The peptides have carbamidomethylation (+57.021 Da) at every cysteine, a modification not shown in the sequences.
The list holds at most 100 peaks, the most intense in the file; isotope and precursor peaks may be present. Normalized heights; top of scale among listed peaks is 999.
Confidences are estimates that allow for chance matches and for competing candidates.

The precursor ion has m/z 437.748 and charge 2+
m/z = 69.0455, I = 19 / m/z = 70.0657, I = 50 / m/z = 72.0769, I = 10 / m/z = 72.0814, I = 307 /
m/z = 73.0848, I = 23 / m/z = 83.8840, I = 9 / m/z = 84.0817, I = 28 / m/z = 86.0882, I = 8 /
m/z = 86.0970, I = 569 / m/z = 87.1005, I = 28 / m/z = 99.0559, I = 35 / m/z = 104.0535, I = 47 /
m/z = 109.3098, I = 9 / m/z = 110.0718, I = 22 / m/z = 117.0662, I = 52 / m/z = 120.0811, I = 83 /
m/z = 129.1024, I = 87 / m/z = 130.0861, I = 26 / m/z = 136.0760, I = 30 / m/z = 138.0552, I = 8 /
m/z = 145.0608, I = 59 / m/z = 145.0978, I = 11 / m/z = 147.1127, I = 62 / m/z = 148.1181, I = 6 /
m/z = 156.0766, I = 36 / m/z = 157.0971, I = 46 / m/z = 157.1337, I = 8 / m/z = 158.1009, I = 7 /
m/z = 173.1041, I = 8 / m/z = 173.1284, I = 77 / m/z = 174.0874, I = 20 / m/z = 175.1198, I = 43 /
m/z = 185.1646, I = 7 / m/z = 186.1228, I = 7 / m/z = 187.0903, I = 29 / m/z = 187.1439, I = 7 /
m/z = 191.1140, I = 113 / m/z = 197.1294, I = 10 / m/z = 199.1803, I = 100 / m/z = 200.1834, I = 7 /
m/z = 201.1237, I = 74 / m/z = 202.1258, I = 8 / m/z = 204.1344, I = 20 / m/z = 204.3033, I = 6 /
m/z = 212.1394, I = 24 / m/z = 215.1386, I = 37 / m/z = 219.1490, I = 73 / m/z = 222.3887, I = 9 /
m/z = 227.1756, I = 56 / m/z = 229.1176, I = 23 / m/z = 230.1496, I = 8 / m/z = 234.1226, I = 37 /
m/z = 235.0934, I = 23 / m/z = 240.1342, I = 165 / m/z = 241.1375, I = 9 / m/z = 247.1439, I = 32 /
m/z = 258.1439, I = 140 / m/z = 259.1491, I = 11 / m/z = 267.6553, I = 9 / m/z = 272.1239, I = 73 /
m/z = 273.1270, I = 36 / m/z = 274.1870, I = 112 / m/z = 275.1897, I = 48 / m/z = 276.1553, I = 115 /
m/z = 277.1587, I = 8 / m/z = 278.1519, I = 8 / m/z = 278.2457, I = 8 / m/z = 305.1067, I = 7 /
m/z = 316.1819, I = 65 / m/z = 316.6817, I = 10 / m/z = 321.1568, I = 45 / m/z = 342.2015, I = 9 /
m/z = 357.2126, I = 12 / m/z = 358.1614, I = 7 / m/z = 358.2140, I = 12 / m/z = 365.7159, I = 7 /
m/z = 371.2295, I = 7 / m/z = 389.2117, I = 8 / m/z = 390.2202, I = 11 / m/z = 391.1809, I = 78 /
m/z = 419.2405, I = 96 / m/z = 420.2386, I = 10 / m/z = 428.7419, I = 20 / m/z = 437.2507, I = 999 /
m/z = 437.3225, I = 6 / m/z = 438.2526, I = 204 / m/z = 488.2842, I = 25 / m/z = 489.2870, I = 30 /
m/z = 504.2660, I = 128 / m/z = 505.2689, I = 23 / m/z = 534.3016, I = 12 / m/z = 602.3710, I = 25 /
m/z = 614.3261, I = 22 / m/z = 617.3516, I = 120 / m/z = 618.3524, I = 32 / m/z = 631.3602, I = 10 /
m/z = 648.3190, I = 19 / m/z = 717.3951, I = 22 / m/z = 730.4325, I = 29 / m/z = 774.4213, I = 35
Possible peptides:
  GSLLIDEK (99%)
PTMs: none | Elemental formula: C38H67N9O14 | Monoisotopic mass: 873.4807 Da | Matched intensity: 34% | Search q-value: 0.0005 | Species: Psylliodes chrysocephalus | Precursor neutral mass: 873.481 Da
Annotated peaks: 147.1127: y1, 276.1553: y2, 391.1809: y3, 504.2660: y4, 617.3516: y5, 730.4325: y6, 365.7159: y6^2+, 145.0608: b2, 258.1439: b3, 371.2295: b4, 129.1024: y1-H2O, 130.0861: y1-NH3, 357.2126: y6-NH3^2+, 240.1342: b3-H2O, 117.0662: a2, 230.1496: a3, 428.7419: prec-H2O^2+, 342.2015: internal LID, 358.1614: internal IDE, 84.0817: immonium K-NH3, 86.0970: immonium L/I, 87.1005: immonium L/I isotope, 148.1181: y1 isotope, 241.1375: b3-H2O isotope, 259.1491: b3 isotope, 277.1587: y2 isotope, 505.2689: y4 isotope, 618.3524: y5 isotope

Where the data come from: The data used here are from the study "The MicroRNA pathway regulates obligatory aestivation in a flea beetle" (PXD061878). The sample was prepared from Psylliodes chrysocephalus. Sample details: material: whole body, adult females (pool of 4). Protease for the digest: trypsin. Precursors were fragmented using HCD; instrument: Q Exactive.